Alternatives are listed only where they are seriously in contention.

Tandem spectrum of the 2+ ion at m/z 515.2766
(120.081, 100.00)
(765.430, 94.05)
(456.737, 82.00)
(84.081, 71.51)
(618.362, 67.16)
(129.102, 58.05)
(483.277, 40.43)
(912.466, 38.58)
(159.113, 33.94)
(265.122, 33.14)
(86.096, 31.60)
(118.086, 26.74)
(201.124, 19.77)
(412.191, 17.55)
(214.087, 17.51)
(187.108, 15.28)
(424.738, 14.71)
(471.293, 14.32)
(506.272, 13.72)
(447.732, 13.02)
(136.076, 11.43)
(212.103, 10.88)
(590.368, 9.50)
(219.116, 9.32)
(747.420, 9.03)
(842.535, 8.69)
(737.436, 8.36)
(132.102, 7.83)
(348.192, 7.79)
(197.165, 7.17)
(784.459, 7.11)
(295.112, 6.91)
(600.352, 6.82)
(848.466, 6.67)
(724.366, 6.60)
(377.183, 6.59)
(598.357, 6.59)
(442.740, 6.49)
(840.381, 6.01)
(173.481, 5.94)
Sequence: KLGTAFFM[Oxidation]V (confidence 99%)
Chemical formula: C49H76N10O12S
Theoretical neutral mass: 1028.5365 Da
Precursor mass error: +2.1 ppm
Bond coverage: 4 of 8
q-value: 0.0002
Species: Homo sapiens
Stretches of unproven order: K1-A5
Fragment ions:
118.086  y1
265.122  y2
412.191  y3
471.293  b5
618.362  b6
765.430  b7
912.466  b8
456.737  b8^2+
201.124  y2-CH4SO
348.192  y3-CH4SO
724.366  y7-CH4SO
600.352  b6-H2O
747.420  b7-H2O
848.466  b8-CH4SO
447.732  b8-H2O^2+
590.368  a6
737.436  a7
483.277  precursor-CH4SO^2+
506.272  precursor-H2O^2+
295.112  int FM[Oxidation]
377.183  int GTAF
84.081  K-NH3 immonium
86.096  L/I immonium
120.081  F immonium

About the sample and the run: Organism(s): Homo sapiens. No digest: the peptides were measured without adding a protease. Instrument: Orbitrap Fusion; fragmentation: HCD.